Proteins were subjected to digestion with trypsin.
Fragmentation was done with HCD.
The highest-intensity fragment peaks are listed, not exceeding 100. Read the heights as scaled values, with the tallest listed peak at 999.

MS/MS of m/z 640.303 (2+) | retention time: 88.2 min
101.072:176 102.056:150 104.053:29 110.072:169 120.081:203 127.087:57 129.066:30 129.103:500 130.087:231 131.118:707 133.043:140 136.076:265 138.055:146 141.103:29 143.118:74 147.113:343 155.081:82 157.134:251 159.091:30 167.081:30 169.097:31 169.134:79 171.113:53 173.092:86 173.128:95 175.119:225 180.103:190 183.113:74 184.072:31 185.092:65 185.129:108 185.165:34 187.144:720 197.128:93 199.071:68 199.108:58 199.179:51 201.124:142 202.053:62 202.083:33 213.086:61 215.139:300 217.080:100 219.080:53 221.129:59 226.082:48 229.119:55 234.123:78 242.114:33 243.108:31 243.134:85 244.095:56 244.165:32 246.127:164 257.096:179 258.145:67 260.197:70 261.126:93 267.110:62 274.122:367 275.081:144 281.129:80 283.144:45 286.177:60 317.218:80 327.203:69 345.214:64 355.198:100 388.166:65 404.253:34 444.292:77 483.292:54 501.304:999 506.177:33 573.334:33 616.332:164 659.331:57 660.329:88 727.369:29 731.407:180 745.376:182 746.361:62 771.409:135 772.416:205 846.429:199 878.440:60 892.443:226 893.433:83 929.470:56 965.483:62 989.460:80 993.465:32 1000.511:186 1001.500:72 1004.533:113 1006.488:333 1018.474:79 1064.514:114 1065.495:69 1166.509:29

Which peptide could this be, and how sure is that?
1. LC[Carbamidomethyl]NFEDPSGLK - 0.99

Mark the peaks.
102.056 = Imm-E | 120.081 = Imm-F | 129.103 = y1-H2O | 130.087 = y1-NH3 | 133.043 = Imm-C(cam) | 147.113 = y1 | 242.114 = internal-PSG | 246.127 = a2 | 258.145 = internal-SGL | 260.197 = y2 | 274.122 = b2 | 317.218 = y3 | 355.198 = internal-PSGL | 388.166 = b3 | 404.253 = y4 | 483.292 = y5-H2O | 501.304 = y5 | 616.332 = y6 | 727.369 = y7-H2O | 745.376 = y7 | 892.443 = y8 | 989.460 = y9-NH3 | 1006.488 = y9 | 1166.509 = y10